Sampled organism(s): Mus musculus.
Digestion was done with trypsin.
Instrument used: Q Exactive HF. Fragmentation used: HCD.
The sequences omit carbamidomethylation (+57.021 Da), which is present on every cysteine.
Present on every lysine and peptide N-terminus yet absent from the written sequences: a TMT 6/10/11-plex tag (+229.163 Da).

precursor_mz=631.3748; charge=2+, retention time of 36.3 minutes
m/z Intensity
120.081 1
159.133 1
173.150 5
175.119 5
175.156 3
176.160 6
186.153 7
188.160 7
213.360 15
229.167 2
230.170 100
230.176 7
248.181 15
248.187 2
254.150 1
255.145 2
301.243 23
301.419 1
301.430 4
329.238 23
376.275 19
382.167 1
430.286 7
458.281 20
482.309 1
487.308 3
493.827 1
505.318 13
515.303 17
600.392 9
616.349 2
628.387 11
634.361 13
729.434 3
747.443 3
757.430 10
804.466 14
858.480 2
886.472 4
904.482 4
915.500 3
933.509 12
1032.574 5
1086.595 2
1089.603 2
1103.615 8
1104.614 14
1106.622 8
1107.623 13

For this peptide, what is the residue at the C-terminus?
Lysine (K).

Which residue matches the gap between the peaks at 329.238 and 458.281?
The separation is 129.043, consistent with glutamate (E) at residue mass 129.043.

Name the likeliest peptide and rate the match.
{"VEGIEEK": "confident"}

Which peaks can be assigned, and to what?
230.170,cleaved tag
301.243,a_1
329.238,b_1
458.281,b_2
376.275,y_1
515.303,b_3
804.466,y_5
505.318,y_2
634.361,y_3
933.509,y_6
628.387,b_4
757.430,b_5
600.392,a_4
430.286,a_2
886.472,b_6
747.443,y_4
487.308,a_3
729.434,y_4-18
915.500,y_6-18
616.349,y_3-18
858.480,a_6

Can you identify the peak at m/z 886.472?
m/z 886.472 corresponds to b_6, i.e. the first 6 residues (VEGIEE), charge 1+.

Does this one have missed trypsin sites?
None present.